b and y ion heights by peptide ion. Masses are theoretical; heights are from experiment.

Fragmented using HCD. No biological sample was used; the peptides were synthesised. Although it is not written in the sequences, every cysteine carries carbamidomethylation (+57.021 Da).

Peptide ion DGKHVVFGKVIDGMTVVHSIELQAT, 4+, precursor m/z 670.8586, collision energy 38
120.066,999 "y1"
191.103,340 "y2"
301.151,150 "b3"
438.210,130 "b4"
484.769,360 "b9++"
534.303,490 "b10++"
537.278,380 "b5"
590.846,180 "b11++"
636.346,350 "b6"
640.677,180 "b18+++"
648.359,190 "b12++"
669.688,290 "b19+++"
693.358,70 "y13++"
742.390,70 "b14++"
750.396,170 "b21+++"
783.415,230 "b7"
792.914,110 "b15++"
807.414,90 "y15++"
840.436,120 "b8"
842.448,200 "b16++"
891.982,170 "b17++"
968.531,110 "b9"

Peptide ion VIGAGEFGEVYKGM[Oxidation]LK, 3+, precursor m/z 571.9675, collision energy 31
147.113,190 "y1"
213.160,270 "b2"
260.197,100 "y2"
270.181,100 "b3"
464.254,120 "y4"
520.776,50 "y9++"
592.349,80 "y5"
594.310,210 "y10++"
658.831,20 "y11++"
687.342,210 "y12++"
722.861,110 "y13++"
751.371,999 "y14++"
755.412,150 "y6"
807.913,150 "y15++"
854.480,100 "y7"
983.523,50 "y8"
1040.544,200 "y9"
1187.613,120 "y10"

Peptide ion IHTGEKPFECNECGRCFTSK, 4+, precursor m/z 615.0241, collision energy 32
147.113,228 "y1"
234.145,109 "y2"
251.150,771 "b2"
335.193,54 "y3"
352.198,76 "b3"
508.226,119 "y8++"
538.262,87 "b5"
597.913,206 "y14+++"
640.611,109 "y15+++"
702.633,130 "y17+++"
709.784,130 "y11++"
736.315,999 "y18+++"
774.305,261 "y12++"
782.002,54 "y19+++"
830.348,43 "b14++"
847.840,185 "y13++"
896.366,847 "y14++"
960.414,65 "y15++"
1053.446,43 "y17++"

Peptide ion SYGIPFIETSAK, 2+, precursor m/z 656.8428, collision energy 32
147.113,10 "y1"
251.103,330 "b2"
305.182,30 "y3"
308.124,869 "b3"
406.230,90 "y4"
421.208,40 "b4"
446.742,140 "y8++"
535.272,70 "y5"
648.356,80 "y6"
795.425,50 "y7"
892.477,999 "y8"
1005.562,10 "y9"
1062.583,110 "y10"

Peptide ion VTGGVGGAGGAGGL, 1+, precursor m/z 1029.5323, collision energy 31
132.102,40 "y1"
189.123,60 "y2"
201.123,70 "b2"
246.145,190 "y3"
258.145,40 "b3"
315.166,559 "b4"
317.182,150 "y4"
374.203,210 "y5"
414.235,190 "b5"
431.225,509 "y6"
471.256,90 "b6"
502.262,390 "y7"
528.278,150 "b7"
559.283,420 "y8"
599.315,360 "b8"
616.305,999 "y9"
656.336,160 "b9"
713.358,210 "b10"
715.373,150 "y10"
772.395,130 "y11"
784.395,250 "b11"
829.416,330 "y12"
841.416,120 "b12"
898.438,100 "b13"
930.464,80 "y13"

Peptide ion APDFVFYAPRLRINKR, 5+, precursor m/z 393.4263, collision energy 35
169.097,60 "b2"
175.119,370 "y1"
284.124,270 "b3"
303.214,30 "y2"
351.565,70 "y8+++"
375.244,160 "y9+++"
400.267,20 "y6++"
417.257,40 "y3"
429.598,819 "y10+++"
431.193,110 "b4"
478.621,999 "y11+++"
511.644,130 "y12+++"
526.844,100 "y8++"
530.261,20 "b5"
530.341,50 "y4"
560.667,50 "y13+++"
562.362,110 "y9++"
599.009,50 "y14+++"
643.894,110 "y10++"
717.428,80 "y11++"
766.962,20 "y12++"

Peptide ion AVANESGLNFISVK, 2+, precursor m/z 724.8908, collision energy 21
147.113,190 "y1"
171.113,440 "b2"
242.150,240 "b3"
246.181,90 "y2"
333.213,679 "y3"
356.193,160 "b4"
446.297,170 "y4"
485.235,410 "b5"
547.298,30 "y10++"
572.267,120 "b6"
593.366,130 "y5"
604.320,210 "y11++"
629.289,30 "b7"
639.838,769 "y12++"
689.372,60 "y13++"
707.409,360 "y6"
742.373,60 "b8"
820.493,130 "y7"
856.416,40 "b9"
877.514,519 "y8"
964.546,999 "y9"
1003.484,60 "b10"
1093.589,300 "y10"
1116.568,170 "b11"
1203.600,30 "b12"
1207.632,300 "y11"
1278.669,340 "y12"
1302.669,30 "b13"

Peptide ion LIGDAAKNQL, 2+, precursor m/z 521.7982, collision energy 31
132.102,40 "y1"
227.175,320 "b2"
284.197,20 "b3"
374.203,60 "y3"
399.224,30 "b4"
465.256,50 "y9++"
502.298,230 "y4"
573.336,140 "y5"
644.373,220 "y6"
759.400,80 "y7"
783.436,30 "b8"
816.421,999 "y8"
929.505,90 "y9"

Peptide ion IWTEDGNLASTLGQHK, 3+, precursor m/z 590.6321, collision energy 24
147.113,10 "y1"
284.172,10 "y2"
300.171,220 "b2"
385.711,20 "y7++"
401.218,20 "b3"
421.230,10 "y8++"
469.252,60 "y4"
563.304,50 "y11++"
582.336,20 "y5"
620.818,80 "y12++"
683.383,40 "y6"
685.339,110 "y13++"
735.863,999 "y14++"
770.416,120 "y7"
816.352,30 "b7"
828.902,210 "y15++"
841.453,80 "y8"
954.537,20 "y9"
1240.628,10 "y12"

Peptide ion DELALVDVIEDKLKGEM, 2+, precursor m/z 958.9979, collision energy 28
150.058,53 "y1"
245.077,552 "b2"
358.161,736 "b3"
429.198,999 "b4"
464.217,210 "y4"
542.282,579 "b5"
577.301,105 "y5"
641.350,237 "b6"
705.396,105 "y6"
744.903,131 "y13++"
756.377,131 "b7"
780.421,158 "y14++"
820.423,158 "y7"
855.446,105 "b8"
884.472,158 "b16++"
949.466,263 "y8"
1062.550,263 "y9"
1161.618,184 "y10"
1276.645,552 "y11"
1375.714,342 "y12"
1488.798,184 "y13"

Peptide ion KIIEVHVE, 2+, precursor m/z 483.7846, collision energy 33
148.060,175 "y1"
242.186,200 "b2"
247.129,325 "y2"
355.270,50 "b3"
360.724,550 "b6++"
384.188,999 "y3"
483.256,400 "y4"
583.381,400 "b5"
612.299,275 "y5"
720.440,375 "b6"
725.383,974 "y6"
838.467,350 "y7"

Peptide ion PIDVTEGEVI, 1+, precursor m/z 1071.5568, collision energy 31
211.144,200 "b2"
231.170,40 "y2"
326.171,999 "b3"
425.239,470 "b4"
526.287,210 "b5"
655.330,150 "b6"
841.394,270 "b8"
940.462,80 "b9"

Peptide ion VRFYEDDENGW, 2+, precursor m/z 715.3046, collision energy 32
205.097,619 "y1"
256.177,220 "b2"
262.119,470 "y2"
376.162,40 "y3"
403.245,110 "b3"
463.206,20 "b7++"
566.309,230 "b4"
584.749,20 "b9++"
613.260,90 "b10++"
665.770,60 "y10++"
695.351,380 "b5"
810.378,519 "b6"
925.405,999 "b7"
1054.448,480 "b8"
1168.491,440 "b9"
1225.512,430 "b10"